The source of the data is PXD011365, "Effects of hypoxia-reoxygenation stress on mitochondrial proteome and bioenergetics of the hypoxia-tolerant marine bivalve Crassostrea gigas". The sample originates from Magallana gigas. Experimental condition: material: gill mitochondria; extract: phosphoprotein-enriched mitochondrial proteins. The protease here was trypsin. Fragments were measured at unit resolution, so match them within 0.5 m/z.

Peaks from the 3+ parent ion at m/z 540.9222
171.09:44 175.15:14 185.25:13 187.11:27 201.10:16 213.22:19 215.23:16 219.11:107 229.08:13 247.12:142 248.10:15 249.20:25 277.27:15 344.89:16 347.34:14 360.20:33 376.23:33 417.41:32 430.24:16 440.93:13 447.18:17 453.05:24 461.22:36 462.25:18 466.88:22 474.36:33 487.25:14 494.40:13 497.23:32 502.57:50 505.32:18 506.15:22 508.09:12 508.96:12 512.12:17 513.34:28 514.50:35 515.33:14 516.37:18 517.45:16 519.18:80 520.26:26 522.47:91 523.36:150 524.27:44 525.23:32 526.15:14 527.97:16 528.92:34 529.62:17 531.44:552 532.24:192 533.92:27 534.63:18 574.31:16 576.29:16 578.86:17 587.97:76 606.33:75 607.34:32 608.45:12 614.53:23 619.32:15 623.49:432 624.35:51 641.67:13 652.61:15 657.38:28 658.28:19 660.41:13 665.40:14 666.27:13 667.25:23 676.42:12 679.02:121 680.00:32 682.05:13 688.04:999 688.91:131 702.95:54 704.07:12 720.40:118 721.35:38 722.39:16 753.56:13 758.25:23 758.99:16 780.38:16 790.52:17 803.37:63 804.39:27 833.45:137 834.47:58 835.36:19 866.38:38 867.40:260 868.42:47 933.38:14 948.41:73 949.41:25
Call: DMEAELEDERKQK
ID confidence: 0.99
Competing matches: -
Mods: none | Chemical formula: C65H109N19O27S | Monoisotopic mass: 1619.7461 Da | Backbone bonds with an ion: 6 of 12 | From protein: Myosin heavy chain, non-muscle (CGI_10008717, K1QXX7)
Fragment ions: y6 = 803.37 | y8++ = 523.36 | y9++ = 587.97 | y10++ = 623.49 | y11++ = 688.04 | b2 = 247.12 | b3 = 376.23 | b9++ = 531.44 | y11-H2O++ = 679.02 | a2 = 219.11 | y6 M+1 = 804.39